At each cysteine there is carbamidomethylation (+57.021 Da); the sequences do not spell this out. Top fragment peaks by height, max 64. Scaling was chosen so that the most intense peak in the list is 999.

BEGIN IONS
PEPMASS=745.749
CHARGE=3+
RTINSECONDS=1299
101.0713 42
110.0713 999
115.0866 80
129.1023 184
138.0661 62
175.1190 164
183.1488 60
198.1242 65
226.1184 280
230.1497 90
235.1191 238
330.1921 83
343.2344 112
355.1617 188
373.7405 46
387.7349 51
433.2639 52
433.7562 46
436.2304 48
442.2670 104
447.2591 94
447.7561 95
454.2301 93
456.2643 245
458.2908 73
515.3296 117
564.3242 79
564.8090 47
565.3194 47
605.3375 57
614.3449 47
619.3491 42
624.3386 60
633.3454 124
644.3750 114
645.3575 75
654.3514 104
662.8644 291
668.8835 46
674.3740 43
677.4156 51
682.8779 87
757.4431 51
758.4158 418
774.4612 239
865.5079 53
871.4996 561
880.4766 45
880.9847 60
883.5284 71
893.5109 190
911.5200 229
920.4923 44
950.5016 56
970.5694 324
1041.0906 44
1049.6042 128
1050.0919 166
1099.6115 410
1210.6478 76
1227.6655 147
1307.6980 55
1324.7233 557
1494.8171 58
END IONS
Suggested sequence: HPIKHQGLPQEVLNENLLR
How sure: high
Elemental formula: C99H163N31O28
Calculated monoisotopic mass: 2234.2284 Da
Matched intensity: 77%
Protein match: Alpha-S1-casein (CSN1S1, P02662)
Observed mass: 2234.225 Da
Identified fragments: y1 175.1190 | y4 515.3296 | y5 644.3750 | y6 758.4158 | y7 871.4996 | y8 970.5694 | y9 1099.6115 | y10 1227.6655 | y10^2+ 614.3449 | y11 1324.7233 | y11^2+ 662.8644 | y13 1494.8171 | y15^2+ 880.4766 | b2 235.1191 | b8 911.5200 | b8^2+ 456.2643 | b11^2+ 633.3454 | b12^2+ 682.8779 | y10-NH3 1210.6478 | y10-H2O^2+ 605.3375 | y11-NH3 1307.6980 | y11-NH3^2+ 654.3514 | b3-H2O 330.1921 | b4-H2O 458.2908 | b8-H2O 893.5109 | b8-H2O^2+ 447.2591 | b8-NH3^2+ 447.7561 | b11-H2O^2+ 624.3386 | a8 883.5284 | int(PQ-CO) 198.1242 | int(PQ) 226.1184 | int(PQE) 355.1617 | int(HQGL) 436.2304 | int(PQEV) 454.2301 | Imm-Q 101.0713 | Imm-H 110.0713 | y15^2+ M+1 880.9847

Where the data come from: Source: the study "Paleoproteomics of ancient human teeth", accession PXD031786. The sample originates from Homo sapiens. Proteins briefly migrated on SDS-PAGE, excised as a single band, cysteines alkylated, trypsin digested; label-free shotgun LC-MS/MS on an Orbitrap Exploris 480. Sample conditions: material: ancient tooth. Digest: trypsin. Data acquired on Orbitrap Exploris 480.